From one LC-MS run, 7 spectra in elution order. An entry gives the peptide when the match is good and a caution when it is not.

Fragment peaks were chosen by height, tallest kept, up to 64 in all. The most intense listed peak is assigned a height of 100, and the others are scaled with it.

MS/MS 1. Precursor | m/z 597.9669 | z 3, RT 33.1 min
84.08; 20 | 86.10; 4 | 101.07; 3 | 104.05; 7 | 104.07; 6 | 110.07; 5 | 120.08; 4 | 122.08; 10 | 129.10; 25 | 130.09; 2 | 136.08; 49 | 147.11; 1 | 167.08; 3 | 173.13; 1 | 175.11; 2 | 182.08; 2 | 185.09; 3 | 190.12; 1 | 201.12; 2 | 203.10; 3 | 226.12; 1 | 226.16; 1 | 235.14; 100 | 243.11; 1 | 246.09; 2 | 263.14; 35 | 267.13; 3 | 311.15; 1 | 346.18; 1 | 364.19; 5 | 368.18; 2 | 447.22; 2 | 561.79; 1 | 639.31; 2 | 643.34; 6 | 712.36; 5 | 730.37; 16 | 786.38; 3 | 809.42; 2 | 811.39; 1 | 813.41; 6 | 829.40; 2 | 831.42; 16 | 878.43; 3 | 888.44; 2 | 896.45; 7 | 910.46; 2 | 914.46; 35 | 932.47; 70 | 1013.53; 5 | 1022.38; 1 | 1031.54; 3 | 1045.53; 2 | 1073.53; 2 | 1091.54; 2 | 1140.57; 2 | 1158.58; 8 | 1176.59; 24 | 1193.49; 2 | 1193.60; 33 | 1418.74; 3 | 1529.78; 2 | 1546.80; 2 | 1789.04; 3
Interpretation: MNQYVNKKFSNQYK
Confidence in the match: 90%
Peaks accounted for: imm(K-NH3) = 84.08 | imm(Q) = 101.07 | imm(M) = 104.05 | imm(F) = 120.08 | y1-H2O = 129.10 | y1-NH3 = 130.09 | imm(Y) = 136.08 | y1 = 147.11 | b2 = 246.09 | y5 = 639.31 | y6 = 786.38 | parent²⁺ = 896.45 | y11 = 1418.74 | y12-NH3 = 1529.78 | y12 = 1546.80

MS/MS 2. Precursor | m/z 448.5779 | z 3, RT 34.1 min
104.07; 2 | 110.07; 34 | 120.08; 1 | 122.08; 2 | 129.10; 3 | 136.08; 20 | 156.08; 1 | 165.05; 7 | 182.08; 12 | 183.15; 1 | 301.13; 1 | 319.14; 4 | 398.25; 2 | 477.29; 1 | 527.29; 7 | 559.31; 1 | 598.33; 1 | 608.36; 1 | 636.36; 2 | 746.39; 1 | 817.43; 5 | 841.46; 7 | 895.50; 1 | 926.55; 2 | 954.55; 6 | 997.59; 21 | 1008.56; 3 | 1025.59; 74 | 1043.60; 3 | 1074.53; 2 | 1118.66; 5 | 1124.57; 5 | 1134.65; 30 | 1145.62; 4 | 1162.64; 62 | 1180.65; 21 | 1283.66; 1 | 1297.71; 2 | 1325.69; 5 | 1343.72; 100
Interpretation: RIAGEASRLAHY
Confidence in the match: 99%
Peaks accounted for: imm(H) = 110.07 | imm(Y) = 136.08 | y1 = 182.08 | y2-H2O = 301.13 | y2 = 319.14 | b4 = 398.25 | b5 = 527.29 | b6 = 598.33 | y6 = 746.39 | y7 = 817.43 | b8 = 841.46 | a9 = 926.55 | b9 = 954.55 | a10 = 997.59 | b10-NH3 = 1008.56 | b10 = 1025.59 | y10 = 1074.53 | a11 = 1134.65 | b11-NH3 = 1145.62 | b11 = 1162.64 | parent = 1343.72

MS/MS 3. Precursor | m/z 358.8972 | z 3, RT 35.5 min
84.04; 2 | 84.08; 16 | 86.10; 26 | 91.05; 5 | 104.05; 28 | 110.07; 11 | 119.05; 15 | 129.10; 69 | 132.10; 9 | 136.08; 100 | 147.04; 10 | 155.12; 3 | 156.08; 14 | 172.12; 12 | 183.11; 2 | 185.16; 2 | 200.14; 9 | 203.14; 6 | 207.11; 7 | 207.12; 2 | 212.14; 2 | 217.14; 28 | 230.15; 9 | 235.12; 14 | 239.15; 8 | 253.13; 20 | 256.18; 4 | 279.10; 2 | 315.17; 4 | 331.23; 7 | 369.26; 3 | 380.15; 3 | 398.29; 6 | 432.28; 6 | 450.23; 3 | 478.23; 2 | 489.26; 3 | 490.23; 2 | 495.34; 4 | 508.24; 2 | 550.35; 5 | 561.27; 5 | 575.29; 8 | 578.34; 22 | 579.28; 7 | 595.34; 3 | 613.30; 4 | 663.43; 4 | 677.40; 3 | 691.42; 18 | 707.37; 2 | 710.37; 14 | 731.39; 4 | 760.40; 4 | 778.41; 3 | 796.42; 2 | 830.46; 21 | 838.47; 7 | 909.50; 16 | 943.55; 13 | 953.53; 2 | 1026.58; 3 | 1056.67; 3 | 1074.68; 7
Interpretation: RLKPPTLIH
Confidence in the match: 75%
Other possibilities: another sequence or form (prob. 25%)
Peaks accounted for: imm(K-NH3) = 84.08 | imm(L/I) = 86.10 | imm(H) = 110.07 | y1 = 156.08 | b3 = 398.29 | b4 = 495.34 | y6 = 677.40 | parent = 1074.68
Further peaks fit a co-eluting peptide: YAKDYTKAL, 3+, precursor 358.19. Ions: y1 = 132.10 | y2 = 203.14 | y3 = 331.23 | y4 = 432.28 | b4 = 478.23 | y5 = 595.34 | y6 = 710.37 | y7 = 838.47 | y8 = 909.50

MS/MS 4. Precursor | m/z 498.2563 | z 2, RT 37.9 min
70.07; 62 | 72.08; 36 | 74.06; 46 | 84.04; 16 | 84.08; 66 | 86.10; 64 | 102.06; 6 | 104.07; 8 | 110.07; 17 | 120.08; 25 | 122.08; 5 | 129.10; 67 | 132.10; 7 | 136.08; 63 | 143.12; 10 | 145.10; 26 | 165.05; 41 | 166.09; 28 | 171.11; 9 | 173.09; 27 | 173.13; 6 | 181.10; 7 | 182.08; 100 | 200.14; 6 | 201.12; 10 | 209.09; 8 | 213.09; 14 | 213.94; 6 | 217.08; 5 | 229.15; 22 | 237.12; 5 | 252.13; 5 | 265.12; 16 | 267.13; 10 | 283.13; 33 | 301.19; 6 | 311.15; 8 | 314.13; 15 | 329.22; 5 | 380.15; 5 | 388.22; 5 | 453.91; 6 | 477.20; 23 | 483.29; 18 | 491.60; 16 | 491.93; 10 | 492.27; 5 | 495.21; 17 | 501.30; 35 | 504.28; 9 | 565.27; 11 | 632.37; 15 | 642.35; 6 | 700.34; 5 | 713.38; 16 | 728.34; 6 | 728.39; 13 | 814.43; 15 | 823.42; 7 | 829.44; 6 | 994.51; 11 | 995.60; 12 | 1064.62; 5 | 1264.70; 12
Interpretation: TAKSLPDTY
Confidence in the match: 99%
Peaks accounted for: imm(P) = 70.07 | a1 = 74.06 | imm(K-NH3) = 84.08 | imm(L/I) = 86.10 | imm(Y) = 136.08 | a2 = 145.10 | b2 = 173.09 | internal-SL-CO = 173.13 | y1 = 182.08 | internal-AK = 200.14 | internal-SL = 201.12 | internal-PD = 213.09 | internal-DT = 217.08 | y2-H2O = 265.12 | y2 = 283.13 | b3 = 301.19 | internal-PDT = 314.13 | internal-KSL = 329.22 | y3-H2O = 380.15 | b4 = 388.22 | y4-H2O = 477.20 | b5-H2O = 483.29 | y4 = 495.21 | b5 = 501.30 | b7 = 713.38 | b8 = 814.43 | y7 = 823.42

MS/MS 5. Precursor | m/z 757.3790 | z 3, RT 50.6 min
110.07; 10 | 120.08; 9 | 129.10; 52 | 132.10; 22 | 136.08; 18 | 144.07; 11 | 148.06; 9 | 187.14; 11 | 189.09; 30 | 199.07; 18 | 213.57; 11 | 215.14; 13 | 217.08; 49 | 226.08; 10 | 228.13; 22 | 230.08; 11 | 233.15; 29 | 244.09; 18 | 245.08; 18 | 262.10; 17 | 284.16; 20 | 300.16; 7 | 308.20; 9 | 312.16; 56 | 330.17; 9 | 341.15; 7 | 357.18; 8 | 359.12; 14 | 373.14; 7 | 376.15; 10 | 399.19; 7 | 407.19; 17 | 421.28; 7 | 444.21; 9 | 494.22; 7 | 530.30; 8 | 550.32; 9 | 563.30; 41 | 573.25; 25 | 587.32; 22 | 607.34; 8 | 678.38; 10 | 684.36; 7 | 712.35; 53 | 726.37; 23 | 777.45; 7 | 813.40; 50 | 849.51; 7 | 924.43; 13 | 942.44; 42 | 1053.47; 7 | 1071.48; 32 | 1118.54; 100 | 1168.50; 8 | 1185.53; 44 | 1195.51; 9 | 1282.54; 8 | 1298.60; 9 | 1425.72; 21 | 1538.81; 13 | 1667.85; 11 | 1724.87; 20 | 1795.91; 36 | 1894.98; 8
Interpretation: YARPSHPPPDPPILEGAVGGNE
Confidence in the match: 90%
Peaks accounted for: imm(H) = 110.07 | imm(Y) = 136.08 | y1 = 148.06 | internal-GAV = 228.13 | y2-H2O = 244.09 | y2-NH3 = 245.08 | y2 = 262.10 | internal-LEG = 300.16 | internal-PPI = 308.20 | internal-EGAV = 357.18 | y4-NH3 = 359.12 | y4 = 376.15 | internal-PPPD = 407.19 | internal-PPIL = 421.28 | internal-PPILE = 550.32 | internal-PPILEG = 607.34 | a6 = 684.36 | b6 = 712.35 | b10 = 1118.54 | b13 = 1425.72 | b14 = 1538.81 | b15 = 1667.85 | b16 = 1724.87 | b17 = 1795.91 | b18 = 1894.98
Further peaks fit a co-eluting peptide: DTLNEESYKDSTL, 2+, precursor 757.85. Ions: y1 = 132.10 | b2 = 217.08 | y2 = 233.15 | b3 = 330.17 | b4 = 444.21 | y5 = 563.30 | b5 = 573.25 | y6 = 726.37 | y7 = 813.40 | y8 = 942.44 | y9 = 1071.48 | y10 = 1185.53 | b10 = 1195.51 | b11 = 1282.54 | y11 = 1298.60

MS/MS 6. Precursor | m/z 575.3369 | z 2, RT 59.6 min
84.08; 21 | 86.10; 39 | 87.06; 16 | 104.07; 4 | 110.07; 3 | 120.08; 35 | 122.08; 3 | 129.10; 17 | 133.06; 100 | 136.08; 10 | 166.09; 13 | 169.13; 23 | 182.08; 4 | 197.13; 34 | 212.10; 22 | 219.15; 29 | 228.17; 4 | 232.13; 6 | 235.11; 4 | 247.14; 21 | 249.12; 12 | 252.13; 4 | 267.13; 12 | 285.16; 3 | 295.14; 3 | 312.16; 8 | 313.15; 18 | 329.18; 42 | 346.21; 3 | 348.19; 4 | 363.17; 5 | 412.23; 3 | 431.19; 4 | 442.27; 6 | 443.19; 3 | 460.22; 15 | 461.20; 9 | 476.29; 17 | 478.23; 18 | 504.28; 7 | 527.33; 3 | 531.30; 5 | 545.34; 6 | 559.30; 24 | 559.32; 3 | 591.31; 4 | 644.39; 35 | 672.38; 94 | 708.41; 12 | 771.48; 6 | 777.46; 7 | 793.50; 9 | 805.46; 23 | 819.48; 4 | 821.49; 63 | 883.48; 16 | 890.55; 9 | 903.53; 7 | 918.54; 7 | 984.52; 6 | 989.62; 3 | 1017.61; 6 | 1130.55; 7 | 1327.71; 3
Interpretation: FVVKAYLPVN
Confidence in the match: 99%
Peaks accounted for: imm(K-NH3) = 84.08 | imm(L/I) = 86.10 | imm(N) = 87.06 | imm(F) = 120.08 | y1 = 133.06 | imm(Y) = 136.08 | internal-PV-CO = 169.13 | internal-PV = 197.13 | a2 = 219.15 | internal-VK = 228.17 | y2 = 232.13 | internal-AY = 235.11 | b2 = 247.14 | y3-NH3 = 312.16 | y3 = 329.18 | b3 = 346.21 | internal-AYL = 348.19 | y4 = 442.27 | internal-KAYL = 476.29 | b5-H2O = 527.33 | b5 = 545.34 | b6 = 708.41 | a7 = 793.50 | b7 = 821.49 | a8 = 890.55 | y8 = 903.53 | b8 = 918.54 | a9 = 989.62 | b9 = 1017.61

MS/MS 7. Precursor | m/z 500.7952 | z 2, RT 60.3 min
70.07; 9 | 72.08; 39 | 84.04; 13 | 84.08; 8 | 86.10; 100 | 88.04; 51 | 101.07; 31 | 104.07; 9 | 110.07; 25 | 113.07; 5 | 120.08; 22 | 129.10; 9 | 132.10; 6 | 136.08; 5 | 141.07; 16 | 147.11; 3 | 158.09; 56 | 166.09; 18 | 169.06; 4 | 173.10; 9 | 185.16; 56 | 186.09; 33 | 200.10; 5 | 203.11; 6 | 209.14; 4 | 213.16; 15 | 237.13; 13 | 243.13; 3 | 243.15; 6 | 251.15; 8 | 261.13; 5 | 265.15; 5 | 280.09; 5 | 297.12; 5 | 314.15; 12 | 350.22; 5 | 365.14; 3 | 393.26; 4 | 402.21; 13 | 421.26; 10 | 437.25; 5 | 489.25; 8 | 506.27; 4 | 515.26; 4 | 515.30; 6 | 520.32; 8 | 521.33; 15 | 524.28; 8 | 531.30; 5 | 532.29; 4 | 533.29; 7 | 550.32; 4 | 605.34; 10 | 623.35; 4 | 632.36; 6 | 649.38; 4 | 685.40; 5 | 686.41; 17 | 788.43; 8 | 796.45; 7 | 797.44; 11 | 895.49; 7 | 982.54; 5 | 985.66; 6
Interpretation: IVSIVHSVF
Confidence in the match: 95%
Peaks accounted for: imm(V) = 72.08 | imm(L/I) = 86.10 | imm(H) = 110.07 | imm(F) = 120.08 | y1 = 166.09 | a2 = 185.16 | b2 = 213.16 | y2 = 265.15 | internal-IVH = 350.22 | internal-SIVH = 437.25 | y4 = 489.25 | y7 = 788.43
Further peaks fit a co-eluting peptide: NAQGLLHVF, 2+, precursor 499.78. Ions: b2 = 186.09 | b3 = 314.15 | y3 = 402.21 | y4 = 515.30 | y6 = 685.40

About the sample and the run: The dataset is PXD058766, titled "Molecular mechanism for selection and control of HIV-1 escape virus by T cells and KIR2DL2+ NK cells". The study's record names Homo sapiens and Human immunodeficiency virus 1. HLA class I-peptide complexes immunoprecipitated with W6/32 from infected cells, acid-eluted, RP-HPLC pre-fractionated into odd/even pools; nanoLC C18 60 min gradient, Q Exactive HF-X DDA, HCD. Conditions of this sample: strain: CD4.221-C*12:02; material: B lymphoblastoid cells; treatment: HIV-1 NL4-3 PolV472A infection; genotype: virus Pol V472A mutant; time: 3 days post infection; extract: HLA class I peptides (W6/32 immunoprecipitation); fraction: odd fraction pool. Digestion: none; peptides measured without protease treatment.